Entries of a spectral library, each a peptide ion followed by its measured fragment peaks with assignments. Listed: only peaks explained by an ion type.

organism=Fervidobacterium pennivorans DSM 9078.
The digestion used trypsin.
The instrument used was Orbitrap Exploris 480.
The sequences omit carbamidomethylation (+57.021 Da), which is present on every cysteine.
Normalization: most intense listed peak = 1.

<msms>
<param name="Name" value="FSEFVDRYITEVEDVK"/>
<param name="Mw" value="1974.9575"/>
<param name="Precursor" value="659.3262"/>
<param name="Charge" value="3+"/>
<mz_values>120.081 129.102 130.086 136.076 147.113 207.113 215.138 217.097 235.107 245.076 246.181 346.138 361.201 364.148 733.382 734.856 806.916 807.415 808.399 819.408 871.433 871.939 914.953</mz_values>
<intensity_values>1.000 0.538 0.124 0.418 0.208 0.137 0.032 0.040 0.079 0.029 0.145 0.043 0.028 0.026 0.035 0.026 0.051 0.079 0.029 0.054 0.044 0.067 0.078</intensity_values>
<ion>"imm F" "y1-H2O" "y1-NH3" "imm Y" "y1" "a2" "internal IT" "b2-H2O" "b2" "internal ED" "y2" "b3-H2O" "y3" "b3" "y12^2+" "b12-H2O^2+" "y13^2+" "y13^2+ M+1" "b13^2+" "y7" "y14^2+" "y14^2+ M+1" "y15^2+"</ion>
</msms>
Probability correct: 99%

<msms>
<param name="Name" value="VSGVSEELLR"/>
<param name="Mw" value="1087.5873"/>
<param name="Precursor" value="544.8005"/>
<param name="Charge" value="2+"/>
<mz_values>129.102 145.060 157.096 158.093 159.113 169.097 175.119 187.107 189.086 216.134 217.081 226.118 244.129 271.176 288.202 315.202 331.160 343.196 346.124 401.286 459.207 486.260 530.330 659.371 728.393 746.403 845.471 884.489 885.473 902.493 971.515 989.524</mz_values>
<intensity_values>0.292 0.023 0.040 0.015 0.357 0.052 0.176 0.266 0.032 0.065 0.050 0.309 0.235 0.021 0.044 0.160 0.014 0.020 0.030 0.085 0.019 0.013 0.142 0.133 0.036 1.000 0.132 0.016 0.020 0.746 0.070 0.754</intensity_values>
<ion>"internal GV-CO" "internal SG" "internal GV" "y1-NH3" "a2" "b2-H2O" "y1" "b2" "internal SE-CO" "a3" "internal SE" "b3-H2O" "b3" "y2-NH3" "y2" "a4" "internal SGVS" "b4" "internal SEE" "y3" "internal SEEL" "y9-H2O^2+" "y4" "y5" "y6-H2O" "y6" "y7" "y8-H2O" "y8-NH3" "y8" "y9-H2O" "y9"</ion>
</msms>
Probability correct: 99%

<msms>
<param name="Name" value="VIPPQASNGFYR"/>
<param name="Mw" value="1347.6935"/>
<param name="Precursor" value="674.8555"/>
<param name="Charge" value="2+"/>
<mz_values>120.081 136.076 158.093 167.118 175.119 185.165 195.113 198.124 213.160 226.119 297.155 321.157 323.173 338.184 394.211 462.719 471.726 511.741 520.253 542.271 560.268 568.779 656.322 743.349 814.386 925.420 942.444 1022.476 1039.498 1119.535 1136.549</mz_values>
<intensity_values>0.048 0.049 0.016 0.017 0.060 0.120 0.026 0.018 0.057 0.079 0.021 0.014 0.024 0.015 0.018 0.039 0.011 0.048 0.353 0.020 0.022 1.000 0.033 0.077 0.185 0.029 0.126 0.012 0.248 0.013 0.158</intensity_values>
<ion>"imm F" "imm Y" "y1-NH3" "internal PP-CO" "y1" "a2" "internal PP" "internal PQ-CO" "b2" "internal PQ" "internal PQA" "y2-NH3" "internal PPQ" "y2" "internal PPQA" "y8-H2O^2+" "y8^2+" "y9-NH3^2+" "y9^2+" "y4" "y10-NH3^2+" "y10^2+" "y5" "y6" "y7" "y8-NH3" "y8" "y9-NH3" "y9" "y10-NH3" "y10"</ion>
</msms>
Probability correct: 99%

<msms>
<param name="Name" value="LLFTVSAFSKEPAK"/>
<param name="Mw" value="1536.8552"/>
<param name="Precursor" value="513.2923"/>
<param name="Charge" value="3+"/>
<mz_values>120.080 129.102 130.086 131.081 147.113 159.076 169.097 187.108 199.180 201.123 216.134 218.150 221.128 227.175 231.113 233.167 240.134 249.123 258.145 261.160 288.158 297.192 306.145 315.202 344.196 362.205 393.178 403.723 426.235 439.243 444.244 482.757 492.246 532.290 572.341 573.807 574.302 582.820 647.341 656.348 659.371 806.438 877.475 964.508 1063.583</mz_values>
<intensity_values>0.758 0.194 0.085 0.032 0.197 0.039 0.054 0.077 1.000 0.159 0.049 0.047 0.270 0.283 0.261 0.099 0.068 0.251 0.022 0.073 0.038 0.036 0.034 0.302 0.030 0.040 0.038 0.066 0.075 0.055 0.085 0.154 0.038 0.129 0.058 0.027 0.029 0.090 0.058 0.132 0.193 0.249 0.168 0.569 0.187</intensity_values>
<ion>"imm F" "y1-H2O" "y1-NH3" "internal SA-CO" "y1" "internal SA" "internal PA" "internal VS" "a2" "y2-NH3" "internal SK" "y2" "internal FT-CO" "b2" "internal FT-H2O" "internal LF-CO" "internal KE-H2O" "internal FT" "internal KE" "internal LF" "internal TVS" "y3-H2O" "internal SAF" "y3" "internal LFT-H2O" "internal LFT" "internal SAFS" "y7^2+" "y4-H2O" "y8^2+" "y4" "y9^2+" "internal FSKE" "y10^2+" "y5" "y11-H2O^2+" "y11-NH3^2+" "y11^2+" "y12-H2O^2+" "y12^2+" "y6" "y7" "y8" "y9" "y10"</ion>
</msms>
Probability correct: 99%

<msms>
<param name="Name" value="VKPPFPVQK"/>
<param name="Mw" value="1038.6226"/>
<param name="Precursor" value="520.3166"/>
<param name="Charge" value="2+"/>
<mz_values>120.080 129.102 130.085 147.112 228.169 257.159 258.144 275.171 325.184 342.179 358.209 406.735 439.233 471.290 538.301 618.359 666.360 715.411 812.462</mz_values>
<intensity_values>1.000 0.985 0.022 0.050 0.065 0.022 0.027 0.025 0.022 0.031 0.097 0.393 0.020 0.185 0.058 0.041 0.038 0.199 0.533</intensity_values>
<ion>"imm F" "y1-H2O" "y1-NH3" "y1" "b2" "y2-H2O" "y2-NH3" "y2" "b6-NH3^2+" "internal PPF" "y6^2+" "y7^2+" "internal PPFP" "y4" "internal PPFPV" "y5" "internal PPFPVQ" "y6" "y7"</ion>
</msms>
Probability correct: 99%